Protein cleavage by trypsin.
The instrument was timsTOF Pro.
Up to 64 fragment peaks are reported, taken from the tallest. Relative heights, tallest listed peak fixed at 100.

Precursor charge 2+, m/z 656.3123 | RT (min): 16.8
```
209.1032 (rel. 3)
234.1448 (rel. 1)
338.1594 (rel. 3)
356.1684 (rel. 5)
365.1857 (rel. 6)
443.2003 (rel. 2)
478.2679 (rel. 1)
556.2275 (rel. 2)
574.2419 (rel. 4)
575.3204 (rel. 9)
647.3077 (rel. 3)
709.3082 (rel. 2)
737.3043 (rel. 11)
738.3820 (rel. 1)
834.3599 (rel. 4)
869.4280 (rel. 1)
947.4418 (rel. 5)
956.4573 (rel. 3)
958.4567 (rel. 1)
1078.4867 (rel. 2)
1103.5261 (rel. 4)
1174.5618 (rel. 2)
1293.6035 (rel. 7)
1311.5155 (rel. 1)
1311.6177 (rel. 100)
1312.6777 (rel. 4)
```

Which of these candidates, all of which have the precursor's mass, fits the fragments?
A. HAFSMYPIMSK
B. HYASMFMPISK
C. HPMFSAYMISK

A
Matching the b and y ions to the spectrum gives 17 for A, 5 for B and 5 for C.

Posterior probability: 99%
Fragment assignments:
prec 1311.6177
b6 737.3043
y5 575.3204
y3 365.1857
b8 947.4418
b3 356.1684
y9 1103.5261
b7 834.3599
b5 574.2419
prec-18(2+) 647.3077
y8 956.4573
b2 209.1032
b3-18 338.1594
b4 443.2003
y10 1174.5618
b9 1078.4867
a6 709.3082
b5-18 556.2275
y7 869.4280
y6 738.3820
y4 478.2679
y2 234.1448